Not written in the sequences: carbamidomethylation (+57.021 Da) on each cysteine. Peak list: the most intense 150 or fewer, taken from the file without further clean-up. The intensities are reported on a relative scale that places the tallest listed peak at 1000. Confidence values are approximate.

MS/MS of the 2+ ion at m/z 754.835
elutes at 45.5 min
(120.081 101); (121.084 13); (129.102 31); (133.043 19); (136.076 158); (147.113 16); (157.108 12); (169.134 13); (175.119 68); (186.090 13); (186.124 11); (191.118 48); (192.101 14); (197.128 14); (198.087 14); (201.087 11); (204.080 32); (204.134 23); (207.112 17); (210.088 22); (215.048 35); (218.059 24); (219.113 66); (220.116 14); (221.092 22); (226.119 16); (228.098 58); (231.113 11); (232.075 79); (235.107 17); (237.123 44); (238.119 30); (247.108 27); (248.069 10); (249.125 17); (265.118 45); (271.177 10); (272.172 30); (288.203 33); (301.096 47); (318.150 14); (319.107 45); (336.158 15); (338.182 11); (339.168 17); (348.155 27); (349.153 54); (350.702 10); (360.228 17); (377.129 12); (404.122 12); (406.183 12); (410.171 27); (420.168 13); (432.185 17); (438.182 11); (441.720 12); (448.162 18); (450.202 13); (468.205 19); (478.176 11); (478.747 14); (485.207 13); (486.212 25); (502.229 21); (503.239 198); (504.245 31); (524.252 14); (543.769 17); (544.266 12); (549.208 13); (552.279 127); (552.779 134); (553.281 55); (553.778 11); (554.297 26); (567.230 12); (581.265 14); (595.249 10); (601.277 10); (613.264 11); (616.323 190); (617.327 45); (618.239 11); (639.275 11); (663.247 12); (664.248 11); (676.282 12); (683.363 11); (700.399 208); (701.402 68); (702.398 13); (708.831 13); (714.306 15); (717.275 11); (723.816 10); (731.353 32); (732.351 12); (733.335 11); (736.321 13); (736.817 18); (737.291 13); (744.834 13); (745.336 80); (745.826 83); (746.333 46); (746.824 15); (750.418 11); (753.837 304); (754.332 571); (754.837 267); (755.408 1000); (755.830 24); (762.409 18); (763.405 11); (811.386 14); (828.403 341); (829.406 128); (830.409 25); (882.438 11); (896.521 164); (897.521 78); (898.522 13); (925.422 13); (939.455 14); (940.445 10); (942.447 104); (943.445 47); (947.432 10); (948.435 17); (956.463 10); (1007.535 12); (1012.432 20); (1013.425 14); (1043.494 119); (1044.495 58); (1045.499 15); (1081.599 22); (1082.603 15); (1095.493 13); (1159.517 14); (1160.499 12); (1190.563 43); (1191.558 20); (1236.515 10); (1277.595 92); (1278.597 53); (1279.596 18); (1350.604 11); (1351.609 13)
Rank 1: ACSFTNPDLPACR
Match confidence: very high
Runners-up: none close
Modifications: only the fixed ones; Molecular formula: C62H97N19O21S2; Bonds covered: 10 of 12; From protein: A disintegrin and metalloproteinase with thrombospondin motifs 13 (adamts13, A0A8C4IU10); Protein positions: 299-311; Protein's organism: Dicentrarchus labrax; Precursor neutral mass: 1507.655 Da; Order not fixed by the main ion series: A1-C2, A11-C12
Interpreted peaks:
y1	175.119
y3	406.183
y4	503.239
y5	616.323
y6	731.353
y7	828.403
y8	942.447
y9	1043.494
y10	1190.563
y11	1277.595
b2	232.075
b3	319.107
y1-H2O	157.108
y4-NH3	486.212
y8-NH3	925.422
b3-H2O	301.096
b4-H2O	448.162
b5-H2O	549.208
a2	204.080
parent-H2O++	745.826
parent++	754.837
SF-CO internal	207.112
FT-H2O internal	231.113
SF internal	235.107
CS internal	248.069
FT internal	249.125
SFT internal	336.158
SFTN internal	450.202
Imm-F	120.081
Imm-C(cam)	133.043
Imm-F M+1	121.084
y4 M+1	504.245
y5 M+1	617.327
y6 M+1	732.351
parent-H2O++ M+1	746.333
y7 M+1	829.406
y7 M+2	830.409
y8 M+1	943.445
y9 M+1	1044.495
y9 M+2	1045.499
y10 M+1	1191.558
y11 M+1	1278.597
y11 M+2	1279.596
Further peaks fit a co-eluting peptide: YTYGQPVPGSVNVK [z=2] - y1 147.113, b2 265.118, b4 485.207, b5 613.264, y7 700.399, y9 896.521, y11 1081.599

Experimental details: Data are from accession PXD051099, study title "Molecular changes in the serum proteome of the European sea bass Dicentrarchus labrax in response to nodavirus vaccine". Organism: Dicentrarchus labrax. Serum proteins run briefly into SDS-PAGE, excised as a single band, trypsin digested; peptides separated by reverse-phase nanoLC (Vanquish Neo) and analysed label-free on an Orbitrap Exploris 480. Sample details: material: blood serum. Proteolysis: trypsin. The experiment used Orbitrap Exploris 480 as its mass spectrometer.